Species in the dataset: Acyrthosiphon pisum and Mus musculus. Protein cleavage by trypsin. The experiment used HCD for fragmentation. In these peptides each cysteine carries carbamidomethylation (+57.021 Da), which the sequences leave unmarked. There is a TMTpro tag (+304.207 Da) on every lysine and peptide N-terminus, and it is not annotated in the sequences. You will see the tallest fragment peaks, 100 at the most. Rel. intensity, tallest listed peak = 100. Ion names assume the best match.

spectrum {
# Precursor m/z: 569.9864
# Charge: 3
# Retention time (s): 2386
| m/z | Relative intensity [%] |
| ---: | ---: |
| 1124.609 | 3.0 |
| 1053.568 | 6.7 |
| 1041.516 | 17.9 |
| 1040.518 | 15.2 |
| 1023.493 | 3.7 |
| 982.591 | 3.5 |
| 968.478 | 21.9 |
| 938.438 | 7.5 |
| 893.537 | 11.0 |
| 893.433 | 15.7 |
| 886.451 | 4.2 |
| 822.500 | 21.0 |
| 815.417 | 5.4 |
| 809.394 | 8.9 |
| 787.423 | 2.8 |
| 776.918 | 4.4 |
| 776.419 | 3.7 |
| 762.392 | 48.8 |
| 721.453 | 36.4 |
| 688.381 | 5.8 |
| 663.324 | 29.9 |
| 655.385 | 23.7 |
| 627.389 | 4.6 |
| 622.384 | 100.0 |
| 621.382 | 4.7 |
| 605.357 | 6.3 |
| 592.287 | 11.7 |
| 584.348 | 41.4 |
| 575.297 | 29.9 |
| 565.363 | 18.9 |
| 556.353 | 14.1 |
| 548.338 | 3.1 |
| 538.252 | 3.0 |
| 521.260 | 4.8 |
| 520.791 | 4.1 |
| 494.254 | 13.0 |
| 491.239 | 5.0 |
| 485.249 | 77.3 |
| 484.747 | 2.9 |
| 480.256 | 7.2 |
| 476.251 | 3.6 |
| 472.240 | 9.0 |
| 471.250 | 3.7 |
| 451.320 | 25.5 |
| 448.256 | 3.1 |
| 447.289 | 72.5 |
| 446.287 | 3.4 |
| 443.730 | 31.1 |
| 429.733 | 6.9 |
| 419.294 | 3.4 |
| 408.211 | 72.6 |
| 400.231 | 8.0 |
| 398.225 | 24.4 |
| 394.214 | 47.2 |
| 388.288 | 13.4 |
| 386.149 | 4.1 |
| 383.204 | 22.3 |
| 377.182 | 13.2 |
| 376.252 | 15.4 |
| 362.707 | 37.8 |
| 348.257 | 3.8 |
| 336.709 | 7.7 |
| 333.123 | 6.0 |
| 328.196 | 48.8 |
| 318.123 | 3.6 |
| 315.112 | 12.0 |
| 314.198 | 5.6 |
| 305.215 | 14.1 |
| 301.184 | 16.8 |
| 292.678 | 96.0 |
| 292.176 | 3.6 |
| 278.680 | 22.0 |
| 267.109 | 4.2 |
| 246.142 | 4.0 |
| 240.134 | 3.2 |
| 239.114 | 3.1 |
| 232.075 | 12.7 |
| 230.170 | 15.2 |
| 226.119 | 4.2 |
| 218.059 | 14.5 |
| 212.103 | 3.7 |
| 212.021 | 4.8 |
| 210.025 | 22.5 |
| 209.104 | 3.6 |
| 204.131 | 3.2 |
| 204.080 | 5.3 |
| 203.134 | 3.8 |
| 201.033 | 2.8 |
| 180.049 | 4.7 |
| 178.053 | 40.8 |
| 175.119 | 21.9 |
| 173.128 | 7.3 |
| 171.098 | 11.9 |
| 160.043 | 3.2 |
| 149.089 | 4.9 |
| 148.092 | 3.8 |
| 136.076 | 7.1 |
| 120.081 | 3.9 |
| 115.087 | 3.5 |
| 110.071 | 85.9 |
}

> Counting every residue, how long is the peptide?
It has 11 residues.

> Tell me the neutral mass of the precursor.
With 1.00728 as the proton mass, (m/z − 1.00728) × 3 = 1706.937 Da.

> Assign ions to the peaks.
451.320 y_1 | 565.363 y_2 | 622.384 y_3 | 721.453 y_4 | 822.500 y_5 | 893.537 y_6 | 1053.568 y_7 | 1124.609 y_8 | 376.252 b_1 | 447.289 b_2 | 584.348 b_3 | 292.678 b_3++ | 655.385 b_4 | 328.196 b_4++ | 815.417 b_5 | 408.211 b_5++ | 886.451 b_6 | 443.730 b_6++ | 494.254 b_7++ | 548.338 y_2-NH3 | 605.357 y_3-NH3 | 485.249 b_7-H2O++ | 348.257 a_1 | 419.294 a_2 | 556.353 a_3 | 627.389 a_4 | 787.423 a_5 | 204.080 internal-AC-CO | 209.104 internal-AH | 232.075 internal-AC | 315.112 internal-CAT-H2O | 333.123 internal-CAT | 110.071 Imm-H | 305.215 cleaved tag

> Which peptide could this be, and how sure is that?
AAHACATVGNK
Reliability: firm, 99%

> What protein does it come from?
Kelch domain-containing protein 2 (Klhdc2, Q4G5Y1, Mus musculus), residues 219 to 229 (not unique: other genes encoding it, 1).